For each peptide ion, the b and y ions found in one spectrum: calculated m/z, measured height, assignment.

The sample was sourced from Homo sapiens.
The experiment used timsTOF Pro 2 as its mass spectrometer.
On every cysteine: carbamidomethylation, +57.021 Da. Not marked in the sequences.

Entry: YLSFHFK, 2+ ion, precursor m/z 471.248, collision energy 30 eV
(665.341 1.00) = y5
(431.240 0.46) = y3
(578.309 0.21) = y4
(778.425 0.18) = y6
(364.187 0.16) = b3
(277.155 0.16) = b2
(294.181 0.13) = y2
(648.314 0.08) = b5
(795.382 0.08) = b6

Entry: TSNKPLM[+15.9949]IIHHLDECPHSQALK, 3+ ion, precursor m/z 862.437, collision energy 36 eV
(717.843 1.00) = y12++
(644.845 0.76) = b11++
(1078.043 0.76) = y18++
(535.258 0.69) = y9++
(431.225 0.64) = b4
(1014.565 0.60) = b9
(1020.493 0.59) = b17++
(683.383 0.50) = y6
(780.436 0.44) = y7

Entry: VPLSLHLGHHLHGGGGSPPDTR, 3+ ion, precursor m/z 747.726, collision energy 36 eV
(797.895 1.00) = y16++
(983.506 0.44) = b20++
(519.242 0.42) = y11++
(1023.025 0.39) = y20++
(828.940 0.37) = b17++
(1037.476 0.37) = y11
(900.417 0.36) = y10
(276.167 0.36) = y2
(728.402 0.35) = b14++
(672.331 0.27) = y6
(843.396 0.26) = y9
(760.472 0.25) = b7
(1204.695 0.19) = b11
(488.246 0.16) = y4

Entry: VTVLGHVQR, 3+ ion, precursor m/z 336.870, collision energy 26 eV
(709.410 1.00) = y6
(596.326 0.98) = y5
(355.209 0.60) = y6++
(270.156 0.57) = y4++
(402.246 0.54) = y3
(539.305 0.37) = y4
(298.667 0.35) = y5++
(303.178 0.30) = y2
(808.479 0.23) = y7
(304.182 0.22) = b6++